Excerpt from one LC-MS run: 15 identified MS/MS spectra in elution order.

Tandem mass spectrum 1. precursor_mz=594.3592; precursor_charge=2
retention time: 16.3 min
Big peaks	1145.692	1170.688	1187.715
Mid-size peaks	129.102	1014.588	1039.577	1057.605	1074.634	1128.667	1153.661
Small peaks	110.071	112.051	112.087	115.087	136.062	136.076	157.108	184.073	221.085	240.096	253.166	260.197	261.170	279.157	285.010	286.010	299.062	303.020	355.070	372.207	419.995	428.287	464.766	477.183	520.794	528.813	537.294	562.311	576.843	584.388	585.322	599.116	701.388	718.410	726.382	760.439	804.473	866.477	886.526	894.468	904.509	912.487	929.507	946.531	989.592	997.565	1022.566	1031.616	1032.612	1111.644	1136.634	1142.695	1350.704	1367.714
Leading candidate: RQYRRPAKL
Probability: 0.90
PTMs: none
Formula: C52H90N20O12
Identified fragments:
- 112.087: immonium R-NH3
- 136.076: immonium Y
- 260.197: y2
- 372.207: b5-NH3^2
- 428.287: y4
- 464.766: b7^2
- 528.813: b8^2
- 584.388: y5
- 760.439: b5
- 886.526: y7-NH3
- 1014.588: y8-NH3
- 1031.616: y8
- 1187.715: precursor

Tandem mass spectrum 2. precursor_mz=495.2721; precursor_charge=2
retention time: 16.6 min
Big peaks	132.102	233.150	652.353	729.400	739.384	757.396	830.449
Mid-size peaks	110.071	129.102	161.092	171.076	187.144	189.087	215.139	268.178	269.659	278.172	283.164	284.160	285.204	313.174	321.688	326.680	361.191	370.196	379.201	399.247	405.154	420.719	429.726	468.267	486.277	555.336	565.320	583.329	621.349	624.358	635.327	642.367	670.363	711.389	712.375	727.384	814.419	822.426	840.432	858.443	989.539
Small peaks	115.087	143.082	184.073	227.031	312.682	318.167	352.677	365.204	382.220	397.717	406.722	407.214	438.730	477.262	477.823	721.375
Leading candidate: KRNPSSSTL
Probability: 0.99
PTMs: none
Formula: C40H72N14O15
Identified fragments:
- 132.102: y1
- 161.092: ST-CO internal
- 171.076: ST-H2O internal
- 189.087: ST internal
- 215.139: y2-H2O
- 233.150: y2
- 268.178: b2-NH3
- 283.164: b5-H2O^2
- 285.204: b2
- 326.680: b6-H2O^2
- 370.196: b7-H2O^2
- 379.201: b7^2
- 382.220: b3-NH3
- 399.247: b3
- 407.214: y4
- 420.719: b8-H2O^2
- 429.726: b8^2
- 555.336: a5
- 565.320: b5-H2O
- 583.329: b5
- 642.367: a6
- 652.353: b6-H2O
- 670.363: b6
- 729.400: a7
- 739.384: b7-H2O
- 757.396: b7
- 830.449: a8
- 840.432: b8-H2O
- 858.443: b8
- 989.539: precursor

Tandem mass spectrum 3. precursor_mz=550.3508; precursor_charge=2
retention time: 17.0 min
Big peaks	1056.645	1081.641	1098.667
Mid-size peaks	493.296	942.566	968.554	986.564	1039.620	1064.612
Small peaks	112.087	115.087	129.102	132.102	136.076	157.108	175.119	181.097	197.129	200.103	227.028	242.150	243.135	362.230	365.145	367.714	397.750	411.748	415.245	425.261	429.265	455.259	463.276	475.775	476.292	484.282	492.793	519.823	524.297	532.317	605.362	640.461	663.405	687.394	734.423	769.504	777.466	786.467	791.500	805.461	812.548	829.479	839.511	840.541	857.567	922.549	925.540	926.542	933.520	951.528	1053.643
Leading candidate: KRKKVEAQL
Probability: 0.90
PTMs: none
Formula: C48H90N16O13
Identified fragments:
- 112.087: immonium R-NH3
- 132.102: y1
- 242.150: y2-H2O
- 243.135: y2-NH3
- 476.292: b8-NH3^2
- 640.461: b5
- 769.504: b6
- 812.548: a7
- 840.541: b7

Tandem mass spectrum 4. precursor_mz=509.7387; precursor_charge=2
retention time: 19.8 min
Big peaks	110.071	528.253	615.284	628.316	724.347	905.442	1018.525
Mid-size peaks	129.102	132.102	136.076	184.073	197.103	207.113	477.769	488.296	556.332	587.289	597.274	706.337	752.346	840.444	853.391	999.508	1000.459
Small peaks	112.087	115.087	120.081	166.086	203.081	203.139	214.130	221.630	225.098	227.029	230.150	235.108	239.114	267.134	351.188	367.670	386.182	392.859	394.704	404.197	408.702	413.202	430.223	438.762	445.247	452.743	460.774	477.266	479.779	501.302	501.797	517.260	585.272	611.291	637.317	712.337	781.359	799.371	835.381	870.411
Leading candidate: GRGGAESHTF
Probability: 0.99
PTMs: none
Formula: C42H63N15O15
Identified fragments:
- 110.071: immonium H
- 112.087: immonium R-NH3
- 120.081: immonium F
- 166.086: y1
- 197.103: b2-NH3
- 214.130: b2
- 267.134: y2
- 367.670: b8-H2O^2
- 386.182: y3-H2O
- 404.197: y3
- 528.253: b6
- 587.289: a7
- 597.274: b7-H2O
- 615.284: b7
- 724.347: a8
- 752.346: b8
- 835.381: b9-H2O
- 853.391: b9

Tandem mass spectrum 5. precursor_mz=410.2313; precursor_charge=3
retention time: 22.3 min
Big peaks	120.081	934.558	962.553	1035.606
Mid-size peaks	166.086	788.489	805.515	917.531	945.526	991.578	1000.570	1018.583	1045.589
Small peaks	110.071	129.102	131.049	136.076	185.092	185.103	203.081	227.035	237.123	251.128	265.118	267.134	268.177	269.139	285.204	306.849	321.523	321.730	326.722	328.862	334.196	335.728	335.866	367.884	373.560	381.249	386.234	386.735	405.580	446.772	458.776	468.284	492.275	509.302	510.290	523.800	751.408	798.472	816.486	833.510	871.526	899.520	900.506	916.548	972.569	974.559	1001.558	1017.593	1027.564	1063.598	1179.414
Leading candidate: KRKRTYETF
Probability: 0.99
PTMs: none
Formula: C55H89N17O15
Identified fragments:
- 120.081: immonium F
- 136.076: immonium Y
- 166.086: y1
- 237.123: TY-CO internal
- 265.118: TY internal
- 267.134: y2
- 268.177: b2-NH3
- 285.204: b2
- 326.722: b5-H2O^2
- 335.728: b5^2
- 805.515: a6
- 816.486: b6-NH3
- 833.510: b6
- 934.558: a7
- 945.526: b7-NH3
- 962.553: b7
- 1035.606: a8
- 1045.589: b8-H2O
- 1063.598: b8

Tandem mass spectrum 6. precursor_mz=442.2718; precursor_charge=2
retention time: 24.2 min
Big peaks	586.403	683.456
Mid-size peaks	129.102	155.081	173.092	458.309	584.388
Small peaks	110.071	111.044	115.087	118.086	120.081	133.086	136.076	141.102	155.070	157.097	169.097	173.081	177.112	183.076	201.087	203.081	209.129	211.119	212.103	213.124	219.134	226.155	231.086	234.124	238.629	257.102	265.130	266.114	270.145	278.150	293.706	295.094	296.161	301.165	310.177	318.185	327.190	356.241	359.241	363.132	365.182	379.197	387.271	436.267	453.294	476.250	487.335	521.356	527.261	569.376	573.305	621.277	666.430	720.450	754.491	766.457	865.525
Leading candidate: EAPKARLV
Probability: 0.99
PTMs: none
Formula: C39H70N12O11
Identified fragments:
- 118.086: y1
- 141.102: AP-CO internal
- 169.097: AP internal
- 173.092: a2
- 183.076: b2-H2O
- 201.087: b2
- 226.155: PK internal
- 270.145: a3
- 293.706: y5^2
- 318.185: b6-H2O^2
- 327.190: b6^2
- 356.241: KAR internal
- 387.271: y3
- 453.294: PKAR internal
- 458.309: y4
- 569.376: y5-NH3
- 586.403: y5
- 666.430: y6-NH3
- 683.456: y6
- 754.491: y7
- 766.457: b7

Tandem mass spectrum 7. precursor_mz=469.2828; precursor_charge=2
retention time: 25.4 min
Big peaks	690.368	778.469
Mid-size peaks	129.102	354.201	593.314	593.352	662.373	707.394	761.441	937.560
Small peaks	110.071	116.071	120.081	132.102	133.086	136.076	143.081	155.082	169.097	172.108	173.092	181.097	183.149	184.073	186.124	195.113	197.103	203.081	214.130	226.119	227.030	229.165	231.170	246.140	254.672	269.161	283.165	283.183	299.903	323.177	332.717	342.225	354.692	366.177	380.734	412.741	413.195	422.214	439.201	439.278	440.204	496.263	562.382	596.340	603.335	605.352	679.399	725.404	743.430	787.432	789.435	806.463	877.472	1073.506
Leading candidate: GRKPPGNVI
Probability: 0.99
PTMs: none
Formula: C41H72N14O11
Identified fragments:
- 132.102: y1
- 197.103: b2-NH3
- 214.130: b2
- 231.170: y2
- 342.225: b3
- 354.201: b7^2
- 366.177: PPGN internal
- 439.278: b4
- 593.352: b6
- 596.340: y6
- 679.399: a7
- 690.368: b7-NH3
- 707.394: b7
- 778.469: a8
- 789.435: b8-NH3
- 806.463: b8
- 937.560: precursor

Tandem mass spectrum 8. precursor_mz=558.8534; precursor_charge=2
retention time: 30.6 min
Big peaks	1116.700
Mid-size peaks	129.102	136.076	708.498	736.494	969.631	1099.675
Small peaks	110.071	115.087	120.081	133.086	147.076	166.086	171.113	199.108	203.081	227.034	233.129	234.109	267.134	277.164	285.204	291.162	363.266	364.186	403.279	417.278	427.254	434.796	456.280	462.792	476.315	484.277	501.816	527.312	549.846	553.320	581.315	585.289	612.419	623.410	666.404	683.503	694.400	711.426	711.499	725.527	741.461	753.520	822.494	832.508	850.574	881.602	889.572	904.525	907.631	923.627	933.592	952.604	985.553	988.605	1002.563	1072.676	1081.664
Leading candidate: KRRKALPTF
Probability: 0.99
PTMs: none
Formula: C51H89N17O11
Identified fragments:
- 120.081: immonium F
- 166.086: y1
- 267.134: y2
- 285.204: b2
- 364.186: y3
- 417.278: b7-NH3^2
- 476.315: b8^2
- 549.846: precursor-H2O^2
- 623.410: b5-NH3
- 725.527: a6
- 736.494: b6-NH3
- 753.520: b6
- 832.508: y7
- 850.574: b7
- 988.605: y8
- 1116.700: precursor

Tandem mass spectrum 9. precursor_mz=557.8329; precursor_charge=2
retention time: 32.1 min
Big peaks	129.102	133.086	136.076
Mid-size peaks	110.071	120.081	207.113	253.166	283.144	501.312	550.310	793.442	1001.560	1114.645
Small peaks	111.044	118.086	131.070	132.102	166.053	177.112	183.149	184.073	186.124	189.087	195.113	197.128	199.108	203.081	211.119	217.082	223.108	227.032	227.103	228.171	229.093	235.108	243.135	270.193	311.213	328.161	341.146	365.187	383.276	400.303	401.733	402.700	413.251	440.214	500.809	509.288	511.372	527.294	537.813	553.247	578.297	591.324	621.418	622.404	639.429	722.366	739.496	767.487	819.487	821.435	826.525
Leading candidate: LRLKQQSEL
Probability: 0.90
PTMs: none
Formula: C48H87N15O15
Identified fragments:
- 132.102: y1
- 243.135: y2-H2O
- 253.166: b2-NH3
- 270.193: b2
- 311.213: b5-H2O^2
- 383.276: b3
- 511.372: b4
- 621.418: b5-H2O
- 622.404: b5-NH3
- 639.429: b5
- 739.496: a6
- 767.487: b6

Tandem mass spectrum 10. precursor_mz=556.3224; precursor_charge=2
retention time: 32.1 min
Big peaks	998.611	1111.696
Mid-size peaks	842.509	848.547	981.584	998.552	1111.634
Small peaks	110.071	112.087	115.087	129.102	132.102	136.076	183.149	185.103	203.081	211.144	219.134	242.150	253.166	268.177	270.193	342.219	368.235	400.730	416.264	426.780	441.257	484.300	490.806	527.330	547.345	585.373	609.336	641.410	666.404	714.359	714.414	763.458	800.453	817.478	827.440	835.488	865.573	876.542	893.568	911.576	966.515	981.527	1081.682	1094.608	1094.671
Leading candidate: KRFATGRYL
Probability: 0.90
PTMs: none
Formula: C51H82N16O12
Identified fragments:
- 112.087: immonium R-NH3
- 132.102: y1
- 136.076: immonium Y
- 268.177: b2-NH3
- 400.730: b7-NH3^2
- 609.336: y5
- 800.453: b7-NH3
- 817.478: b7
- 827.440: y7
- 966.515: y8-NH3
- 1111.634: precursor
Another precursor seems to contribute: IRKERPISL, 2+, precursor 556.35. Ions: y2 219.134, b2 270.193, b4 527.330, y5 585.373, y6 714.414, y7 842.509, b7 893.568, y8 998.611

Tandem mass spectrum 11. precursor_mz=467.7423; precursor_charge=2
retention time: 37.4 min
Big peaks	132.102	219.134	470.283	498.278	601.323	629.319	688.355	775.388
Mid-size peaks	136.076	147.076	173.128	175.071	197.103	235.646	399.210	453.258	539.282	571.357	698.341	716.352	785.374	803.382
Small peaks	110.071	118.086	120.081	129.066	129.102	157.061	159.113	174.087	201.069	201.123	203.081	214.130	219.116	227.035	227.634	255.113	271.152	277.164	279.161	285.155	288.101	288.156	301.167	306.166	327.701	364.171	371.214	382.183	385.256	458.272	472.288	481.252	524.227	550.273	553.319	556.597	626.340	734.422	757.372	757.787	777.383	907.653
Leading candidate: GRGQVMSSL
Probability: 0.99
PTMs: none
Formula: C37H67N13O13S
Identified fragments:
- 132.102: y1
- 147.076: SS-CO internal
- 157.061: SS-H2O internal
- 175.071: SS internal
- 197.103: b2-NH3
- 201.123: y2-H2O
- 214.130: b2
- 219.134: y2
- 271.152: b3
- 285.155: GQV internal
- 288.156: y3-H2O
- 306.166: y3
- 371.214: a4
- 382.183: b4-NH3
- 399.210: b4
- 470.283: a5
- 481.252: b5-NH3
- 498.278: b5
- 601.323: a6
- 629.319: b6
- 688.355: a7
- 698.341: b7-H2O
- 716.352: b7
- 775.388: a8
- 785.374: b8-H2O
- 803.382: b8

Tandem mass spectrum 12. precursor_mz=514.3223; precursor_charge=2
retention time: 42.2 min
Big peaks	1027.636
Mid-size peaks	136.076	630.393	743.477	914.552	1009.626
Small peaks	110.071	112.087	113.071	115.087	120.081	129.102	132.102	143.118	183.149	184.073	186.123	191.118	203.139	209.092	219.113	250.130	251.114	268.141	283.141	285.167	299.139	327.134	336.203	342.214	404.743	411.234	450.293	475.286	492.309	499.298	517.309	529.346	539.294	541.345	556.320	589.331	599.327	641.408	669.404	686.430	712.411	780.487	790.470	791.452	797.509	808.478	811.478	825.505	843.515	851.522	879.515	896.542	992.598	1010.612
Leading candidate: QRITGLRAL
Probability: 0.99
PTMs: none
Formula: C44H82N16O12
Identified fragments:
- 112.087: immonium R-NH3
- 132.102: y1
- 203.139: y2
- 268.141: b2-NH3
- 285.167: b2
- 342.214: y3-NH3
- 404.743: b7-NH3^2
- 450.293: y8^2
- 499.298: b4
- 529.346: y5
- 539.294: b5-NH3
- 556.320: b5
- 630.393: y6
- 641.408: a6
- 669.404: b6
- 743.477: y7
- 797.509: a7
- 808.478: b7-NH3
- 825.505: b7
- 879.515: b8-NH3
- 896.542: b8
- 1027.636: precursor

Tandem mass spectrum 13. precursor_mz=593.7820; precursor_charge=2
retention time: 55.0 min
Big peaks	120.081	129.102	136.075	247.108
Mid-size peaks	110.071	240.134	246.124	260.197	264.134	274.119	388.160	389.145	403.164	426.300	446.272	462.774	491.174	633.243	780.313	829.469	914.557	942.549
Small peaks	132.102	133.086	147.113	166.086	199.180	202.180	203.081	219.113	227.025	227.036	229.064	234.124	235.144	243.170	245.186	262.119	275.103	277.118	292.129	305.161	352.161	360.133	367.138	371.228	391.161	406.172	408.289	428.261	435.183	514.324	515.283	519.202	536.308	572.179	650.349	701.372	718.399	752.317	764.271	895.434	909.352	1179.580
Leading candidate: QYNMNFEKL
Probability: 0.99
PTMs: none
Formula: C53H79N13O16S
Identified fragments:
- 120.081: immonium F
- 132.102: y1
- 136.075: immonium Y
- 243.170: y2-NH3
- 260.197: y2
- 264.134: a2
- 274.119: b2-H2O
- 275.103: b2-NH3
- 292.129: b2
- 360.133: NMN internal
- 371.228: y3-H2O
- 388.160: b3-H2O
- 389.145: b3-NH3
- 391.161: NFE internal
- 406.172: b3
- 519.202: b4-H2O
- 536.308: y4
- 633.243: b5-H2O
- 650.349: y5
- 780.313: b6-H2O
- 895.434: y7
- 909.352: b7-H2O

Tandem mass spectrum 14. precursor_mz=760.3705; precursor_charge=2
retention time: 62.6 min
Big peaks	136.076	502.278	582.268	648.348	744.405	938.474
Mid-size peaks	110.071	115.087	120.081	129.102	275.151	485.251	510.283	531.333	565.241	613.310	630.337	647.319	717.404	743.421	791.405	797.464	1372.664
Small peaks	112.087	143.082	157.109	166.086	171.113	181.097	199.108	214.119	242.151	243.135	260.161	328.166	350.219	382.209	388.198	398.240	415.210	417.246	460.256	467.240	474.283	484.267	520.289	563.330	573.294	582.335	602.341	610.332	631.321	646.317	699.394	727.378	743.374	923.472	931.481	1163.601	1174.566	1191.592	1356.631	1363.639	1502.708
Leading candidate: RYFDPLRNEYF
Probability: 0.99
PTMs: none
Formula: C72H98N18O19
Identified fragments:
- 112.087: immonium R-NH3
- 120.081: immonium F
- 136.076: immonium Y
- 166.086: y1
- 467.240: b3
- 565.241: b4-NH3
- 582.268: b4
- 610.332: PLRNE internal
- 931.481: b7-NH3
- 938.474: y7
- 1163.601: a9
- 1174.566: b9-NH3
- 1191.592: b9
- 1363.639: y10

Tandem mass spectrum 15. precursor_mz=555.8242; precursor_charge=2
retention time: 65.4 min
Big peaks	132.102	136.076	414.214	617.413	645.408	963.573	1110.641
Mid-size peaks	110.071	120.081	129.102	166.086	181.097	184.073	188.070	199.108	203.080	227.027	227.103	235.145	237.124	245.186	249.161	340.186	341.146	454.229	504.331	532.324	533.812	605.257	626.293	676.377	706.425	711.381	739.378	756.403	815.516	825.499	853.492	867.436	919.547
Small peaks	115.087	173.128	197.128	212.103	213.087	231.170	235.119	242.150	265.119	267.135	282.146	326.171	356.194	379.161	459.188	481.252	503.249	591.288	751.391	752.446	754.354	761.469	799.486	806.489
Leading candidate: TRTGLFLRF
Probability: 0.90
PTMs: none
Formula: C52H83N15O12
Identified fragments:
- 120.081: immonium F
- 166.086: y1
- 676.377: b6
- 752.446: y6
- 853.492: y7
- 1110.641: precursor

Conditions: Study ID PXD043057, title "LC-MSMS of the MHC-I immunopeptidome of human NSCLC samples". Organism of origin: Homo sapiens. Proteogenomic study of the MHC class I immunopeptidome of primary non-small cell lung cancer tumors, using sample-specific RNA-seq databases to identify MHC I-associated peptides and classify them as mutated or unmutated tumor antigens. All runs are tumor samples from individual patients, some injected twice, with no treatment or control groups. Sample conditions: material: lung tumor tissue; clinical group: non-small cell lung carcinoma; extract: MHC class I immunoprecipitation (W6/32), eluted peptides. Peptides analyzed as is, no protease digest. Instrument | orbitrap.